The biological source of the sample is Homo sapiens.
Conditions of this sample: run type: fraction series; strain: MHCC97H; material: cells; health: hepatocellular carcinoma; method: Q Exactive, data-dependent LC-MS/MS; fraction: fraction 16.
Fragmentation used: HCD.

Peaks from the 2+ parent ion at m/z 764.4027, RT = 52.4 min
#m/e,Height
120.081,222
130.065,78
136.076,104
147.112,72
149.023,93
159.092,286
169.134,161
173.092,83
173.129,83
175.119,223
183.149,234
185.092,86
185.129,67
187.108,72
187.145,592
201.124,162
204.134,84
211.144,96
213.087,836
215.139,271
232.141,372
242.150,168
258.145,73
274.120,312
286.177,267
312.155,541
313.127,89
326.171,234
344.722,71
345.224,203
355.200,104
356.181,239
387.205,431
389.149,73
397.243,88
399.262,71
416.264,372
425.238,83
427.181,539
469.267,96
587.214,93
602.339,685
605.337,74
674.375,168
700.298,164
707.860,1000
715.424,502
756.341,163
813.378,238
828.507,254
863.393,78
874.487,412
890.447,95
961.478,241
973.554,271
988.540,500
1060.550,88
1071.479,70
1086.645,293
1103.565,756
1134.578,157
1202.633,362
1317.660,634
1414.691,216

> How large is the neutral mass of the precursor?
1526.791 Da, from (m/z − 1.00728) × 2.

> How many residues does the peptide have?
13 residues.

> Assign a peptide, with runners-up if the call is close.
IPDVDC[Carbamidomethyl]LLWAIGR (confident, 99%)

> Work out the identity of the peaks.
immonium W: 159.092
y1+: 175.119
a2+: 183.149
internal-PD-CO: 185.092
internal-AI: 185.129
b2+: 211.144
internal-PD: 213.087
y2+: 232.141
internal-AIG: 242.150
internal-C[Carbamidomethyl]L: 274.120
internal-PDV: 312.155
b3+: 326.171
y3+: 345.224
internal-C[Carbamidomethyl]LL: 387.205
internal-DC[Carbamidomethyl]L: 389.149
a4+: 397.243
y4+: 416.264
b4+: 425.238
internal-PDVD: 427.181
internal-PDVDC[Carbamidomethyl]: 587.214
y5+: 602.339
b6+: 700.298
y12++: 707.860
y6+: 715.424
b7+: 813.378
y7+: 828.507
y8+: 988.540
y9+: 1103.565
y10+: 1202.633
y11+: 1317.660

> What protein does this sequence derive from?
Glutathione reductase, mitochondrial (GSR, P00390), residues 323 to 335.

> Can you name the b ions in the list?
b2, b3, b4, b6 and b7.

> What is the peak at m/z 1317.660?
For m/z 1317.660, the assignment is y11+: the last 11 residues (DVDCLLWAIGR), charge 1+.